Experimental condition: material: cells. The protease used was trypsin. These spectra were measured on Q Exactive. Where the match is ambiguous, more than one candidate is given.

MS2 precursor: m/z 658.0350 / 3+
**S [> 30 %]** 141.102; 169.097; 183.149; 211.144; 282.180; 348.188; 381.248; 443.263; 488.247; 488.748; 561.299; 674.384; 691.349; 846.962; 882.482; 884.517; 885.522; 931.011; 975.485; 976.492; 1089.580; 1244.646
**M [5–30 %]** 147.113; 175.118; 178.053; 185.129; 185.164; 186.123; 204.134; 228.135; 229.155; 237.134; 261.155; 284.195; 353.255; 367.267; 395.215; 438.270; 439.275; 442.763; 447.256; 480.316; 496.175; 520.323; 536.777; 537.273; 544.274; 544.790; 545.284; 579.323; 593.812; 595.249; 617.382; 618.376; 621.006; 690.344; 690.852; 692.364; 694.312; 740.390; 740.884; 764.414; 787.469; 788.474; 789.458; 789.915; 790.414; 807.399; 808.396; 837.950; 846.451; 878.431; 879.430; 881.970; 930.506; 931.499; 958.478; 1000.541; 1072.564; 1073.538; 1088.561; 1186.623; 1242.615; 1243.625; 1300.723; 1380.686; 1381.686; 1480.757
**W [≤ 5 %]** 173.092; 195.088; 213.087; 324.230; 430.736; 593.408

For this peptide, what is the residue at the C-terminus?
The residue is lysine (K).

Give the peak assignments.
ion	m/z
y(1) +K	147.113
y(2) +G	204.134
y(3) +G	261.155
y(4) +S	348.188
y(5) +V	447.256
y(6) +N	561.299
y(7) +I	674.384
y(9) +PL	884.517
y(9)++	442.763
y(14)++	690.344
b(2) +LP	211.144
b(3) +A	282.180
b(6) +LVV	593.408
b(11)++	544.790
y(2)-H2O	186.123
y(6)-NH3	544.274
a(2)	183.149
internal-ALV	284.195
internal-PLI	324.230
internal-PALV	381.248
internal-PLIN	438.270
internal-PALVV	480.316

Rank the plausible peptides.
LPALVVHGDADPLINVSGGK
Certainty: 98%
Close rivals: none

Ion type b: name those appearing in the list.
b2, b3, b6 and b11.